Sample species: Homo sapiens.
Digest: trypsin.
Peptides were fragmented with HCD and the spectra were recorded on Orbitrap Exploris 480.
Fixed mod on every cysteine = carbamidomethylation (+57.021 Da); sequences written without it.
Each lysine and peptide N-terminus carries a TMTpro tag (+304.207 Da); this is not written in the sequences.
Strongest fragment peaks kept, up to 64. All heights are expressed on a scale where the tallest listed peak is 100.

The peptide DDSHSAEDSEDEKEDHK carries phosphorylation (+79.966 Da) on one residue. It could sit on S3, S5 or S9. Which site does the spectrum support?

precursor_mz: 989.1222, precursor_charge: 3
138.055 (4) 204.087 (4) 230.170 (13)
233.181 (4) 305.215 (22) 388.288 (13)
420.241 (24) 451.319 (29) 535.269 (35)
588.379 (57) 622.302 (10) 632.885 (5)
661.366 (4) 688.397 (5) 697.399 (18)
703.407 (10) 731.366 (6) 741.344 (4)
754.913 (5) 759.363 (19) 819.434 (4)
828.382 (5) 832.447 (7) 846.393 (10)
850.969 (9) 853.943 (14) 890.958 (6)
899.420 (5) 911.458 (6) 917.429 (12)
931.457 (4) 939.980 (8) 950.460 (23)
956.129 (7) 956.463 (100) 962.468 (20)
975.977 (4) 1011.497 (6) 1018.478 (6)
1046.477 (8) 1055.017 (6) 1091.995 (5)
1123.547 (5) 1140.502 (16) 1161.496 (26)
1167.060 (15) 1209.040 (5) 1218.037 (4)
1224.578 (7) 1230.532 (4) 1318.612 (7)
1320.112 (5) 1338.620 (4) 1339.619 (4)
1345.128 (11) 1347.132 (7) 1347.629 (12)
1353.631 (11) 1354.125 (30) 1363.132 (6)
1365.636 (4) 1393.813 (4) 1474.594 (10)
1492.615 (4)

S9 bears the modification, and the peptide is DDSHSAEDS(ph)EDEKEDHK. For b5 at 846.393, b6 at 917.429 and b8 at 1161.496, S9 gives a match and placement on S5 gives none. There is a fit between b4 at 759.363, b6 at 917.429 and b8 at 1161.496 and S9, and none between b4 at 759.363, b6 at 917.429 and b8 at 1161.496 and S3.

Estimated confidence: firm, 99%
Assigned peaks: 451.32 y1, 588.38 y2, 703.41 y3, 832.45 y4, 632.89 y5++, 697.40 y6++, 754.91 y7++, 819.43 y8++, 420.24 b1, 535.27 b2, 622.30 b3, 759.36 b4, 846.39 b5, 917.43 b6, 1046.48 b7, 1161.50 b8, 688.40 y6-H2O++, 853.94 y9-H3PO4++, 911.46 y10-H3PO4++, 975.98 y11-H3PO4++, 1011.50 y12-H3PO4++, 1055.02 y13-H3PO4++, 1123.55 y14-H3PO4++, 1167.06 y15-H3PO4++, 1224.58 y16-H3PO4++, 741.34 b4-H2O, 828.38 b5-H2O, 899.42 b6-H2O, 1230.53 b9-H3PO4, 1474.59 b11-H3PO4, 1018.48 b13-H3PO4++, 1140.50 b15-H3PO4++, 1209.04 b16-H3PO4++, 731.37 a4, 956.46 prec-H3PO4+++, 305.22 cleaved tag